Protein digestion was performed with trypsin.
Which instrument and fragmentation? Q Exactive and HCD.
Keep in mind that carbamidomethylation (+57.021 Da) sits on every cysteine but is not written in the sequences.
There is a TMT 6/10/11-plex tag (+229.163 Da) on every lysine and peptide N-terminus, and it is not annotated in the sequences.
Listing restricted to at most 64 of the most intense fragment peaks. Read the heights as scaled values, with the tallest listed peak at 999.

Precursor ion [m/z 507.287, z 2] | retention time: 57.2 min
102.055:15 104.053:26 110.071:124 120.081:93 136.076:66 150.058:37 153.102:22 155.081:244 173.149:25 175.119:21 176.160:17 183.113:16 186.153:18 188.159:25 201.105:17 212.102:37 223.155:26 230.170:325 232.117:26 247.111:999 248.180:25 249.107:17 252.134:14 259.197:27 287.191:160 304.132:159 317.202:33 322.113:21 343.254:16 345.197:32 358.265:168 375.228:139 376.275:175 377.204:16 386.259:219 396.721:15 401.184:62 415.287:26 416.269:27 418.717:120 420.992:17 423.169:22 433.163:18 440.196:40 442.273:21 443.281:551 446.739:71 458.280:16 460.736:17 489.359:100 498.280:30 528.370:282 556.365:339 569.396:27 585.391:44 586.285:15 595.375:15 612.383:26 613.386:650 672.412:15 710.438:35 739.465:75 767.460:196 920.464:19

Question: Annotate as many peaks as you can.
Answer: 104.053 imm. M, 150.058 y1, 155.081 int. GP, 212.102 int. GPG, 230.170 tag ion, 247.111 y2, 252.134 int. PGP, 259.197 a1, 287.191 b1, 304.132 y3, 358.265 a2, 386.259 b2, 401.184 y4, 415.287 a3, 443.281 b3, 498.280 p-H2O++, 528.370 a4, 556.365 b4, 585.391 a5, 595.375 b5-H2O, 613.386 b5, 710.438 b6, 739.465 a7, 767.460 b7

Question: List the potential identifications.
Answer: GVGLGPGPM (prob. 99%)